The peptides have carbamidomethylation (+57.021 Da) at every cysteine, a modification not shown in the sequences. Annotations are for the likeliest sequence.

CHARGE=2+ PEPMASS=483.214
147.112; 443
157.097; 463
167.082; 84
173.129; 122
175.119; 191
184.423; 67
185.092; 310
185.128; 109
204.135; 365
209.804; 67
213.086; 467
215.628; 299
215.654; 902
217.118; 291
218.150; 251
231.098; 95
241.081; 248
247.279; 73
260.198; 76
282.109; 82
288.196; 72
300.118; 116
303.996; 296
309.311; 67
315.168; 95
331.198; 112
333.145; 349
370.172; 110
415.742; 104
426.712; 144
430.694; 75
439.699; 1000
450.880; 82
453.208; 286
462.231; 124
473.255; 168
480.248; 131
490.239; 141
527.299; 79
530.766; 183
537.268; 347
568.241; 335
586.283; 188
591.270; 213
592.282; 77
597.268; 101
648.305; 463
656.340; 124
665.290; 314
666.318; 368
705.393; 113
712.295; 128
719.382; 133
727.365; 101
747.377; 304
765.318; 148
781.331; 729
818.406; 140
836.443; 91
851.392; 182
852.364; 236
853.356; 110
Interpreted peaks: y1 at 147.112, y2 at 204.135, y4 at 480.248, y5 at 537.268, y6 at 666.318, y7 at 781.331, y8++ at 439.699, b2 at 185.092, b3 at 300.118, y3-H2O at 315.168, y4-H2O at 462.231, y6-H2O at 648.305, y8-H2O++ at 430.694, b2-H2O at 167.082, b3-H2O at 282.109, a2 at 157.097
Best hit: SPDEGFEGK, high
Modifications: none | Molecular formula: C41H60N10O17 | Monoisotopic mass: 964.4138 Da | Cleavages seen: 7 of 8 | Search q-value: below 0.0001 | Protein match: glutamate carboxypeptidase II (FOLH1, F1MUP1) | Location: 487-495 | Species: Bos taurus | Observed mass: 964.413 Da

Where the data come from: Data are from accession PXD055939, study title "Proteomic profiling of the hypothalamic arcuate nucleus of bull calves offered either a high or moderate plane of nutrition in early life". Sample source (organism): Bos taurus. Cleavage enzyme: trypsin. Spectra were acquired by HCD fragmentation; the instrument was Q Exactive HF.